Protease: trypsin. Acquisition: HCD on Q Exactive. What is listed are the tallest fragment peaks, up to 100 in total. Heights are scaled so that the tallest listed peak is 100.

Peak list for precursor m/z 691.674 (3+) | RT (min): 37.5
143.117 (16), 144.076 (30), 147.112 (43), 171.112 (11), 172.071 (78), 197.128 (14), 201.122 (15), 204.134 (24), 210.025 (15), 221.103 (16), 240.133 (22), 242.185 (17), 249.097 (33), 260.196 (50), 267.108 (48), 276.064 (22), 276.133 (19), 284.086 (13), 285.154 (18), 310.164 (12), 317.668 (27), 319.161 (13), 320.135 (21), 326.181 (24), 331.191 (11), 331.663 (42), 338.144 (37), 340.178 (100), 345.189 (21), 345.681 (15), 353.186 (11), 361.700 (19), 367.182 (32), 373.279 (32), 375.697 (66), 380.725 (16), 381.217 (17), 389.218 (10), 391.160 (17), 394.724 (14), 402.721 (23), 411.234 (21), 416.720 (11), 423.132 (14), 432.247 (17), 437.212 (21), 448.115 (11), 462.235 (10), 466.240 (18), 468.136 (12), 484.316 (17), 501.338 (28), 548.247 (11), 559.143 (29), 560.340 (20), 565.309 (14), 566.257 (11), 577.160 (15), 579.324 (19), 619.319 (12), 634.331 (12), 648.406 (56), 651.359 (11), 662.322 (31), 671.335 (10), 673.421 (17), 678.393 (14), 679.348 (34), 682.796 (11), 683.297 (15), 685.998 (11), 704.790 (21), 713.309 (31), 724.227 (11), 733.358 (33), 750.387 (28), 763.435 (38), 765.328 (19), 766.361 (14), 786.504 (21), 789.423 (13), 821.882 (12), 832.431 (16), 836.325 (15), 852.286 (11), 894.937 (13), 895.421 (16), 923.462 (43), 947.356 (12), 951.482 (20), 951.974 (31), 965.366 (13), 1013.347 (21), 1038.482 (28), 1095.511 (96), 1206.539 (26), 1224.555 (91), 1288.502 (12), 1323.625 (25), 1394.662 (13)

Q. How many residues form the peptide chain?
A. Number of residues: 17.

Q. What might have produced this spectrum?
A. (carb)-QLKEHAVEGDC(cam)DFQLLK - very likely, 85%

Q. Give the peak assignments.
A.
143.117 → AV-CO internal
144.076 → a1
147.112 → y1
171.112 → AV internal
172.071 → b1
242.185 → y2-H2O
249.097 → EH-H2O internal
260.196 → y2
267.108 → EH internal
276.064 → DC(cam) internal
276.133 → FQ internal
285.154 → b2
320.135 → EHA-H2O internal
331.663 → b5-NH3^2
338.144 → EHA internal
340.178 → b5^2
367.182 → b6-NH3^2
373.279 → y3
375.697 → b6^2
389.218 → FQL internal
391.160 → DFQ internal
416.720 → b7-NH3^2
423.132 → C(cam)DF internal
437.212 → EHAV internal
448.115 → GDC(cam)D internal
462.235 → y7^2
466.240 → KEHA internal
484.316 → y4-NH3
501.338 → y4
648.406 → y5
651.359 → a5
662.322 → y11^2
679.348 → b5
685.998 → precursor-NH3^3
704.790 → b12-NH3^2
713.309 → b12^2
733.358 → b6-NH3
750.387 → b6
763.435 → y6
766.361 → y13^2
821.882 → y14-H2O^2
832.431 → b7-NH3
894.937 → y15^2
923.462 → y7
951.482 → y16^2
1038.482 → y8
1095.511 → y9
1206.539 → y10-H2O
1224.555 → y10
1323.625 → y11
1394.662 → y12

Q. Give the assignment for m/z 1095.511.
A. The ion y9 gives the peak at m/z 1095.511; it corresponds to the last 9 residues (GDCDFQLLK), charge 1+.

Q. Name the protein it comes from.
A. Alpha-2-HS-glycoprotein (AHSG, P02765), residues 104 to 120.

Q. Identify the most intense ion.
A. The m/z 340.178 peak is b5^2, meaning the first 5 residues (QLKEH), charge 2+.